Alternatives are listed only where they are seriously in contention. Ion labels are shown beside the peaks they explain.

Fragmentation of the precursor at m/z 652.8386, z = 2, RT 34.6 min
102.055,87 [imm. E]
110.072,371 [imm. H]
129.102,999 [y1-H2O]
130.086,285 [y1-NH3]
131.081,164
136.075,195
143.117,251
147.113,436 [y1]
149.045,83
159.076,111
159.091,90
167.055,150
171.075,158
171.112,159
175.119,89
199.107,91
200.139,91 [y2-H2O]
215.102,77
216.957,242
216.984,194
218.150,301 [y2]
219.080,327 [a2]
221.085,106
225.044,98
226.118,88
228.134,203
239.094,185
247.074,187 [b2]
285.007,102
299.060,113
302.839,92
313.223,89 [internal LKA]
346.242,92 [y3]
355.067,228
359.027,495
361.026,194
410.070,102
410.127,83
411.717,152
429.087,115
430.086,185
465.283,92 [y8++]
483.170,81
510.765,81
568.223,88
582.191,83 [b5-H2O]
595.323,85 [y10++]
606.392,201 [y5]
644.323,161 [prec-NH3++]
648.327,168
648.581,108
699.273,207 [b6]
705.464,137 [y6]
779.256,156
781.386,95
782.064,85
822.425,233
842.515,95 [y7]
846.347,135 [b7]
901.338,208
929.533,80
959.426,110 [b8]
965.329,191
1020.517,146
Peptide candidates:
1. DMESHVFLKAK [firm]
Monoisotopic mass: 1303.6595 Da
Intensity explained: 42%
Backbone bonds with an ion: 10 of 10
Taxon: Mus musculus
Residues whose order the peaks leave open: none

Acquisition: The sample comes from Mus musculus. Sample conditions: strain: NRAS-mutated mouse melanoma cells; material: cultured melanoma cells; medium: HAM F-12 with 10% fetal bovine serum; extract: anti-ARAF immunoprecipitation, on-bead tryptic digest. Proteins were digested with trypsin. Run on Q Exactive HF-X, fragmented with HCD.